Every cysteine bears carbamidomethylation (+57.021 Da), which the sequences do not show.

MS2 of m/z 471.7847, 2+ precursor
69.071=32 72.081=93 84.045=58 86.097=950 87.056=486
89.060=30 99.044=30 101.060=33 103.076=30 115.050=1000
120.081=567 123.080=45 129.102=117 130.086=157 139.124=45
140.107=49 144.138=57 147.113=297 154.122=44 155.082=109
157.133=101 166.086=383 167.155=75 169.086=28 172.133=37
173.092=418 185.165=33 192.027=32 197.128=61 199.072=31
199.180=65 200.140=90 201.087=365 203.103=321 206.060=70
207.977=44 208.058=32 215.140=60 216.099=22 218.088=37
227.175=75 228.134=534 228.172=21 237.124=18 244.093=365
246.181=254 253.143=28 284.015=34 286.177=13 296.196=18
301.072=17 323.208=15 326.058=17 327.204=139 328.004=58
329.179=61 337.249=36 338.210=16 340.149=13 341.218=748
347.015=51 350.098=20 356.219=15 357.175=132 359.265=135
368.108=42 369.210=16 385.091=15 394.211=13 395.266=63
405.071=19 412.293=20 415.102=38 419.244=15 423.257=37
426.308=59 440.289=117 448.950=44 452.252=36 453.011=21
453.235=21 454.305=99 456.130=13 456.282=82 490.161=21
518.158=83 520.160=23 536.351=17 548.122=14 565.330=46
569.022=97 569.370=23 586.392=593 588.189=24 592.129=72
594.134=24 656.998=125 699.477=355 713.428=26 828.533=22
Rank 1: [Carbamyl]-AEILNLVK
Estimated probability: 80%
Neutral mass: 941.555 Da
Assignments:
mz,ion
115.050,b1
86.097,L/I immonium
341.218,int ILN
586.392,y5
228.134,int LN
87.056,a1
244.093,b2
699.477,y6
147.113,y1
246.181,y2
130.086,y1-NH3
327.204,int NLV
359.265,y3
357.175,b3
440.289,int LNLV
129.102,y1-H2O
454.305,int ILNL
72.081,V immonium
200.140,int LN-CO
456.282,y4-NH3
227.175,int IL
199.180,int IL-CO
329.179,a3
84.045,E-H2O immonium
452.252,b4-H2O
569.370,y5-NH3
216.099,a2
228.172,y2-H2O
338.210,int EIL-H2O
356.219,int EIL

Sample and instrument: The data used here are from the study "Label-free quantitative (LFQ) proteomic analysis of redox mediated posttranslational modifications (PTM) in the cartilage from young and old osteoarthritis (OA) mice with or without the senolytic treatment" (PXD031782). The biological material was derived from Mus musculus. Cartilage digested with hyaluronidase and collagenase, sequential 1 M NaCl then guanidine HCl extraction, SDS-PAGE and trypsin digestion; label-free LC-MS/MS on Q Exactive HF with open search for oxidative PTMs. Digested with trypsin. Instrument | Q Exactive HF.